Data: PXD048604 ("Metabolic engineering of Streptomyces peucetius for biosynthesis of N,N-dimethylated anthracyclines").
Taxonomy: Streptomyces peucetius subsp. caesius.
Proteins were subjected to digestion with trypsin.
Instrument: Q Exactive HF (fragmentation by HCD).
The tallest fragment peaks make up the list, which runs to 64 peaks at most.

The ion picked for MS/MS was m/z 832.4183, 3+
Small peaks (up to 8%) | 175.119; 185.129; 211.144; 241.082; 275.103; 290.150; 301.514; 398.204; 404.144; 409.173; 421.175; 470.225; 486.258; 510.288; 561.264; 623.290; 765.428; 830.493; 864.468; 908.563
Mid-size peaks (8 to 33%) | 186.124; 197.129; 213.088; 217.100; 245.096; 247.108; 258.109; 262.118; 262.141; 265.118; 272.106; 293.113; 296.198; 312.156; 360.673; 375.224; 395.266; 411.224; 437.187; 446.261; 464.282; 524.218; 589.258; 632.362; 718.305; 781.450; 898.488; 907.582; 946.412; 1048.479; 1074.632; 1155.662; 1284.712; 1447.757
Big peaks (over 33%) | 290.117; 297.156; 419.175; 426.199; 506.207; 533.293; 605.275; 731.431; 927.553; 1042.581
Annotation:
mz,ion
262.141,y2
375.224,y3
446.261,y4
533.293,y5
632.362,y6
731.431,y7
830.493,y8
927.553,y9
464.282,y9²⁺
1042.581,y10
1155.662,y11
1284.712,y12
1447.757,y13
290.117,b2
437.187,b3
524.218,b4
623.290,b5
1048.479,b9
272.106,b2-H2O
419.175,b3-H2O
506.207,b4-H2O
605.275,b5-H2O
185.129,int. AL
197.129,int. VP
213.088,int. DP
258.109,int. QE
265.118,int. EY-CO
275.103,int. EY-H2O
293.113,int. EY
296.198,int. PVV
297.156,int. PAQ
312.156,int. DPV
395.266,int. PVVV
411.224,int. DPVV
421.175,int. QEY
426.199,int. PAQE
589.258,int. PAQEY
718.305,int. PAQEYE
Top hit: [Carbamidomethyl]-MTFSVPAQEYELDPVVVSALDK
Reliability: leaning
Competing matches: none
Neutral mass: 2494.233 Da